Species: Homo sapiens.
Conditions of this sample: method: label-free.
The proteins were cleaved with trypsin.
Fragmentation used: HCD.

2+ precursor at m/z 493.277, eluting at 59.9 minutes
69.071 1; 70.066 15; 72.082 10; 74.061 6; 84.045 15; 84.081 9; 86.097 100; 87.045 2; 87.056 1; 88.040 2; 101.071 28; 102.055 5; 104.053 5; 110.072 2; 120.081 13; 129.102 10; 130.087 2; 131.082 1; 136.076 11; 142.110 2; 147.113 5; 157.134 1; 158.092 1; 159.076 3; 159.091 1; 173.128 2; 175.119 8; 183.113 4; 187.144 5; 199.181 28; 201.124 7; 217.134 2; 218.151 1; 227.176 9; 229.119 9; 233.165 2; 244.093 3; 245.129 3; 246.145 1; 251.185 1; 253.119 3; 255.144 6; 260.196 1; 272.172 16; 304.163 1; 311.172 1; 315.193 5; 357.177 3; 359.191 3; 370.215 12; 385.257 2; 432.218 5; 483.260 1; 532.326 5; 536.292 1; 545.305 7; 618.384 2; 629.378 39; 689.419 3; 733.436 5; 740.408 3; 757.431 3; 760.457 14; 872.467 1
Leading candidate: LDQPFIPR
Reliability: confident
Mods: none; Backbone bonds with an ion: 7 of 7; From protein: Kinesin-like protein KIF18B (KIF18B, Q86Y91); Residues: 752-759; Measured neutral mass: 984.539 Da; Order not fixed by the main ion series: none
Labelled peaks: 70.066 = immonium P, 84.045 = immonium Q-NH3, 86.097 = immonium L/I, 88.040 = immonium D, 101.071 = immonium Q, 120.081 = immonium F, 158.092 = y(1)-NH3, 175.119 = y(1), 201.124 = a(2), 217.134 = PF-CO internal, 229.119 = b(2), 244.093 = DQ internal, 245.129 = PF internal, 255.144 = y(2)-NH3, 272.172 = y(2), 315.193 = y(5)++, 357.177 = b(3), 385.257 = y(3), 532.326 = y(4), 629.378 = y(5), 740.408 = y(6)-NH3, 757.431 = y(6), 872.467 = y(7)